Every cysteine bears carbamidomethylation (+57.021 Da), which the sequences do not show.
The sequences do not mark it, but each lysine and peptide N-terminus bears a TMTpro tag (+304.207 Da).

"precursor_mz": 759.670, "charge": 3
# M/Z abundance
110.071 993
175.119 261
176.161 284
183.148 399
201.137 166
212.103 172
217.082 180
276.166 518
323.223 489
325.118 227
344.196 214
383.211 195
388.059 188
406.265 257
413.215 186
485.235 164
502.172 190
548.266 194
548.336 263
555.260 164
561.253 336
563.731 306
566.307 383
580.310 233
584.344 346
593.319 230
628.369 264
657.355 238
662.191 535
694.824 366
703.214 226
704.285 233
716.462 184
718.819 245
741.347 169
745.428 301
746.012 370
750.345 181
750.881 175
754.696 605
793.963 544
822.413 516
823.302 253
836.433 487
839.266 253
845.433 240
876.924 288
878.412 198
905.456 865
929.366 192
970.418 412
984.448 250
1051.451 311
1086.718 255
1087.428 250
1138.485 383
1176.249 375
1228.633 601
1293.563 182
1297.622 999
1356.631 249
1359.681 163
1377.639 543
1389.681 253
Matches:
1) EQFCDHPLEHCEDTR [probable]
Molecular formula: C88[13C]7H142N26[15N]2O33S2 | From protein: Ankyrin repeat and SOCS box protein 1 (ASB1, Q9Y576) | Protein positions: 26-40 | Protein's organism: Homo sapiens | Precursor neutral mass: 2275.988 Da
Peak labels: y1 +R at 175.119 | y2 +T at 276.166 | y10 at 1293.563 | b5 at 984.448 | b6²⁺ +H at 561.253 | y9-H2O at 1138.485 | a1 at 406.265 | immonium H at 110.071

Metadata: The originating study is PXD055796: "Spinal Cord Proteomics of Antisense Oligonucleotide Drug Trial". Species of origin: Homo sapiens. Recorded for this sample: run type: fraction series; material: spinal cord tissue; extract: high-pH reversed-phase peptide fraction; fraction: 23. Digest: trypsin. Instrument = Orbitrap Astral; fragmentation = HCD.